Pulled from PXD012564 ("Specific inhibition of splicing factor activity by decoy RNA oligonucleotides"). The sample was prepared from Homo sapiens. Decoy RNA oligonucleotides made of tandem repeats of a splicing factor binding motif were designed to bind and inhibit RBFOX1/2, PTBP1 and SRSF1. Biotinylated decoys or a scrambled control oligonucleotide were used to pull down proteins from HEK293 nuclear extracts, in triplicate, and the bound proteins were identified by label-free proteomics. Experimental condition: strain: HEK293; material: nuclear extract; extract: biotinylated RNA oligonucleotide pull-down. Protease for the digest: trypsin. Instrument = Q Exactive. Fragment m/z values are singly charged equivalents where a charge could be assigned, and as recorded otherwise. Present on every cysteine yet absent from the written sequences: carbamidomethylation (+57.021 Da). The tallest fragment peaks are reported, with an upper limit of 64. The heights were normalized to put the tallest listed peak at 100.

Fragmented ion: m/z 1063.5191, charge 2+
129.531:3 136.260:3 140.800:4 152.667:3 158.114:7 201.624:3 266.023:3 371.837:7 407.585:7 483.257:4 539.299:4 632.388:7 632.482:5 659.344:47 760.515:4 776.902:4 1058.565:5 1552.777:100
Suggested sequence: TGAACLPFYSAAGSIPSGVSGR
Certainty: 0.60
Other contenders: none found
Precursor neutral mass: 2125.024 Da
Explained peaks: {"659.344": "y7", "776.902": "y16²⁺", "1058.565": "y12", "1552.777": "y16"}